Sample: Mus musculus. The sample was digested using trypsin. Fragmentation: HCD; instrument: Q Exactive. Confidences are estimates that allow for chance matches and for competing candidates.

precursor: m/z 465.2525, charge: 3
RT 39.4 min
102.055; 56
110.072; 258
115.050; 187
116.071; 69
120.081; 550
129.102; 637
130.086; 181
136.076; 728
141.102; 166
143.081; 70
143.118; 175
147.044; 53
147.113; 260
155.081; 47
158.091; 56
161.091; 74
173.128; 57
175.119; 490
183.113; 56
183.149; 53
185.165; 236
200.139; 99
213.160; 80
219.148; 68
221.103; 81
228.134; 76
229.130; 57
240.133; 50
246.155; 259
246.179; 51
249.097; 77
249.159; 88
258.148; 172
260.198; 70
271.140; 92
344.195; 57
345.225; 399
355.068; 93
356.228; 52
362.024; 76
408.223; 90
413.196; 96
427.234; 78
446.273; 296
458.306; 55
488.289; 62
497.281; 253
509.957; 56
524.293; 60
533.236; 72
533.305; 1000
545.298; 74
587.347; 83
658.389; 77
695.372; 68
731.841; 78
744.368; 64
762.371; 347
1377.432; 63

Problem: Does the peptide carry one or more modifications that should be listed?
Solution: Yes, report a diglycine remnant of ubiquitin on K2.

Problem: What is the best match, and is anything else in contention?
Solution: {"TK[GG]FVDGVSTVAR": "99%"}

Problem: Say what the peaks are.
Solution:
ion	m/z
Imm-F	120.08
y1-NH3	158.09
y1	175.12
y2-NH3	229.13
y2	246.16
y5-H2O++	258.15
b2	344.20
y3	345.23
y4	446.27
y5	533.31
b6-H2O	744.37

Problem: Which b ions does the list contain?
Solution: b2.